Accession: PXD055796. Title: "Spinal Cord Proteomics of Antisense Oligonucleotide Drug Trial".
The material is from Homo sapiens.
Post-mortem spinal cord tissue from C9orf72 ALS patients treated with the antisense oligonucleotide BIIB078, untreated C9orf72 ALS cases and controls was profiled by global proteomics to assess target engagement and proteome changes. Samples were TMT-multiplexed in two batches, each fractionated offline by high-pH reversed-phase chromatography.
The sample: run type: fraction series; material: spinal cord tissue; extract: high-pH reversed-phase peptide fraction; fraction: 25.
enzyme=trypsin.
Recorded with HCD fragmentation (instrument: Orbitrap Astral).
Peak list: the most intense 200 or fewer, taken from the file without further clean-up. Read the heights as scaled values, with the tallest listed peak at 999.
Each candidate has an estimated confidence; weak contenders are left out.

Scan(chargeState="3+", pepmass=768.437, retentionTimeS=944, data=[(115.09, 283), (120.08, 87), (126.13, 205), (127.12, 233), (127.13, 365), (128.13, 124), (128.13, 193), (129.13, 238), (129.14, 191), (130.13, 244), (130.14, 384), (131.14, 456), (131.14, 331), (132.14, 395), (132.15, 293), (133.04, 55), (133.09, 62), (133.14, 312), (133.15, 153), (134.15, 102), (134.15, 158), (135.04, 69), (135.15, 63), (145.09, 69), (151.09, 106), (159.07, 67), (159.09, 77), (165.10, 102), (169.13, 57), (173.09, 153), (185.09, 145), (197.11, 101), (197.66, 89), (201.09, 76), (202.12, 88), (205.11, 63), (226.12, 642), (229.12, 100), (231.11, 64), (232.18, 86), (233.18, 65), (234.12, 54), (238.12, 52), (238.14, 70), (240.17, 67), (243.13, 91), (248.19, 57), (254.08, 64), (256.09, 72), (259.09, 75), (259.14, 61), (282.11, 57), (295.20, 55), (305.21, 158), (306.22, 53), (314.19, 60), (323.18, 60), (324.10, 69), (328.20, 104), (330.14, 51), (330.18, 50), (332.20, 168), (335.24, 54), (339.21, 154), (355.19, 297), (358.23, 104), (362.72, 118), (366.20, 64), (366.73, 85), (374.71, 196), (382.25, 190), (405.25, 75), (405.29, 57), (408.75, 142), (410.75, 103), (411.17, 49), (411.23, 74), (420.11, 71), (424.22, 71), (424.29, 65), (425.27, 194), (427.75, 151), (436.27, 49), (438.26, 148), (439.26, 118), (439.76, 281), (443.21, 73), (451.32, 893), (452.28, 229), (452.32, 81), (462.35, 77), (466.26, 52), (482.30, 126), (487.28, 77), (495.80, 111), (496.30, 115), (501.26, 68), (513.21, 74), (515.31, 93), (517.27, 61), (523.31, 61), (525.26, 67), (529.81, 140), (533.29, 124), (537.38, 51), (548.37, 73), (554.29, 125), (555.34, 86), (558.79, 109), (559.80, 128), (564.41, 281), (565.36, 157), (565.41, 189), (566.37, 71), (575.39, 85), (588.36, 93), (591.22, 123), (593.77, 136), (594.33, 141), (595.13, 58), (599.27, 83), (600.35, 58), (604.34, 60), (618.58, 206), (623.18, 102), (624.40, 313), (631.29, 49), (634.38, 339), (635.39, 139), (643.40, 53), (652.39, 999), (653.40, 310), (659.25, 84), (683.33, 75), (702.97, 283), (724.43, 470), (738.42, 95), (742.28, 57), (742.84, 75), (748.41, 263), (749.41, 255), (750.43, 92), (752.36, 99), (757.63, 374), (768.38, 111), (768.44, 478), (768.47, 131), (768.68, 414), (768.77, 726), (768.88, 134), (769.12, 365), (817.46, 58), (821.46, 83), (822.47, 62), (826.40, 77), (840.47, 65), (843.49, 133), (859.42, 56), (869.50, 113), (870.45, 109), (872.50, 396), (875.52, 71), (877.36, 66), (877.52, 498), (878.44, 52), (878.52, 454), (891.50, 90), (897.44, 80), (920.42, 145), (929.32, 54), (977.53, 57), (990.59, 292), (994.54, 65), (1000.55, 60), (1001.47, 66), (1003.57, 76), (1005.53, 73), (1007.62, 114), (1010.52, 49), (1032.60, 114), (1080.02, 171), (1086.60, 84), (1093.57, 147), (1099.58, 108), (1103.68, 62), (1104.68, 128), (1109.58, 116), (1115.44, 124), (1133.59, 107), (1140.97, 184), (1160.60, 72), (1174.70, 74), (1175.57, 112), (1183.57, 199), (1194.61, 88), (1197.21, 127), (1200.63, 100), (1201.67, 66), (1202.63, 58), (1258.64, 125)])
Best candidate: [TMTpro]-FLSPQLIAEEFC[Carbamidomethyl]LK[TMTpro] - near certain
Formula: C95[13C]14H173N19[15N]4O28S
Intensity explained: 43%
Bonds covered: 11 of 13
Order not shown by the fragments: P4-Q5, E10-F11
Annotation: [(451.32, "y1 +K[TMTpro]"), (564.41, "y2 +L"), (724.43, "y3 +C[Carbamidomethyl]"), (362.72, "y3++"), (1000.55, "y5 +EF"), (1200.63, "y7 +AE"), (452.28, "b1 +[TMTpro]-F"), (565.36, "b2 +L"), (652.39, "b3 +S"), (877.52, "b5 +PQ"), (990.59, "b6 +L"), (1103.68, "b7 +I"), (1174.70, "b8 +A"), (1183.57, "y7-NH3"), (817.46, "y11-H2O++"), (634.38, "b3-H2O"), (424.29, "a1"), (537.38, "a2"), (624.40, "a3"), (768.44, "p+++"), (443.21, "int. IAEE"), (120.08, "imm. F"), (133.04, "imm. C(cam)"), (305.21, "cleaved tag"), (126.13, "reporter ion"), (127.12, "reporter ion"), (127.13, "reporter ion"), (128.13, "reporter ion"), (128.13, "reporter ion"), (129.13, "reporter ion"), (129.14, "reporter ion"), (130.13, "reporter ion"), (130.14, "reporter ion"), (131.14, "reporter ion"), (131.14, "reporter ion"), (132.14, "reporter ion"), (132.15, "reporter ion"), (133.14, "reporter ion"), (133.15, "reporter ion"), (134.15, "reporter ion"), (134.15, "reporter ion"), (135.15, "reporter ion"), (306.22, "cleaved tag isotope"), (452.32, "y1 isotope"), (565.41, "y2 isotope"), (566.37, "b2 isotope"), (635.39, "b3-H2O isotope"), (653.40, "b3 isotope"), (768.77, "p+++ isotope"), (878.52, "b5 isotope")]